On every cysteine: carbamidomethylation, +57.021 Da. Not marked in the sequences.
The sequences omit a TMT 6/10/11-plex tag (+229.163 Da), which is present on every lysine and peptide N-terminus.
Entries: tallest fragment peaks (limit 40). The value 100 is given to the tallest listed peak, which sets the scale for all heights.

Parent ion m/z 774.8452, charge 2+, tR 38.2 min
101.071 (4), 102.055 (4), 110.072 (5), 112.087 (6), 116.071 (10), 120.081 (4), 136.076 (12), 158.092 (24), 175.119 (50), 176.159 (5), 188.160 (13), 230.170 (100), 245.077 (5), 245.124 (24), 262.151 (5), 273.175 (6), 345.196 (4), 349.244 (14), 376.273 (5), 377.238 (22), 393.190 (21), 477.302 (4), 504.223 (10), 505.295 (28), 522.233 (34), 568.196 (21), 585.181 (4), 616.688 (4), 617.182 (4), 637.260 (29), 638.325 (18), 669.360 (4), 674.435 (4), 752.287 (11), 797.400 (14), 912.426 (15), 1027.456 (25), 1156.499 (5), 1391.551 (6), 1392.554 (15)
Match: FQYEDDEMSR (secure)
PTMs: only the fixed ones
Monoisotopic mass: 1547.6765 Da
Precursor error: -0.4 ppm
Backbone bonds with an ion: 8 of 9
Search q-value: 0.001
Identified fragments:
175.119 → y1
262.151 → y2
393.190 → y3
522.233 → y4
637.260 → y5
752.287 → y6
377.238 → b1
505.295 → b2
797.400 → b4
912.426 → b5
1027.456 → b6
1156.499 → b7
158.092 → y1-NH3
245.124 → y2-NH3
504.223 → y4-H2O
349.244 → a1
477.302 → a2
245.077 → int ED
101.071 → immonium Q
102.055 → immonium E
112.087 → immonium R-NH3
120.081 → immonium F
136.076 → immonium Y
230.170 → intact tag

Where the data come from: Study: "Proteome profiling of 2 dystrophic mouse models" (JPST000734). Biological source: Mus musculus. The sample: strain: C57BL/6 background; material: tibialis anterior muscle; health: mixed: healthy and Duchenne muscular dystrophy models; time: 16 weeks of age; multiplexed genotypes: wild type, mdx, mdx52 (3 mice each); fraction: IEF fraction 10. The digestion used trypsin. Instrument used: Q Exactive. Fragmentation used: HCD.